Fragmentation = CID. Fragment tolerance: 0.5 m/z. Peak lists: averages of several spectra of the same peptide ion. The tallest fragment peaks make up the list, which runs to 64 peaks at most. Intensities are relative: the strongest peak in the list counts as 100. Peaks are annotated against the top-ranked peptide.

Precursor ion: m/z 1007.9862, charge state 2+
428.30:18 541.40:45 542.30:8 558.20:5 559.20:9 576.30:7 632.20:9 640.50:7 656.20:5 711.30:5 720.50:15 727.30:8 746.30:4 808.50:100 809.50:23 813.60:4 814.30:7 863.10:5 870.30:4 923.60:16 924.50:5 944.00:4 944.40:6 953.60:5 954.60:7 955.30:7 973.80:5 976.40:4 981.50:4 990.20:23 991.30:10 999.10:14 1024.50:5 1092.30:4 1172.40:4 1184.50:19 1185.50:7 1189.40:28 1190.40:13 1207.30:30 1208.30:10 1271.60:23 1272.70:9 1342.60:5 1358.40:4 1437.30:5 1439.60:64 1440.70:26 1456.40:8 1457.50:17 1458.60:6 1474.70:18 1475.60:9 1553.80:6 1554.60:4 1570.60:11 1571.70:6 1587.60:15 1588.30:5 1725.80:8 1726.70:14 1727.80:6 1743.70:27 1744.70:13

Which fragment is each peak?
808.50 = y8; 1439.60 = y14; 541.40 = y5; 1207.30 = b11; 1189.40 = b11-H2O; 1743.70 = b17; 1440.70 = y14 iso1; 809.50 = y8 iso1; 1271.60 = y12; 1184.50 = y11; 1474.70 = b14; 428.30 = y4; 1457.50 = b14-NH3; 923.60 = y9; 720.50 = y14 2+; 1587.60 = b15; 999.10 = p-H2O 2+; 1726.70 = b17-NH3; 1744.70 = b17 iso1; 1570.60 = b15-NH3; 1208.30 = b11 iso1; 1272.70 = y12 iso1; 559.20 = b5-NH3; 1475.60 = b14 iso1; 1725.80 = b17-H2O; 727.30 = b7-NH3; 542.30 = y5 iso1; 1185.50 = y11 iso1; 640.50 = y6; 814.30 = b8-NH3; 576.30 = b5; 1458.60 = b14-NH3 iso1; 1553.80 = y15; 1727.80 = b17-NH3 iso1; 1571.70 = b15-NH3 iso1; 1024.50 = y10; 558.20 = b5-H2O; 711.30 = y7; 656.20 = b6-NH3; 924.50 = y9 iso1; 1342.60 = y13; 870.30 = y17 2+; 1358.40 = b13-NH3; 944.00 = y18 2+; 1092.30 = b10

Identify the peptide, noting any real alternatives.
QFDANPASC[Carbamidomethyl]TDPAVLGVPR
ID confidence: high

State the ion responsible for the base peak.
m/z: 808.50 | Ion: y8 | Description: the last 8 residues (PAVLGVPR), charge 1+

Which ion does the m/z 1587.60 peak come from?
Ion: b15. m/z: 1587.60. Corresponds to the first 15 residues (QFDANPASCTDPAVL), charge 1+.

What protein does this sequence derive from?
Dihydroorotate dehydrogenase (quinone), mitochondrial (ura3, P32747), residues 205 to 223.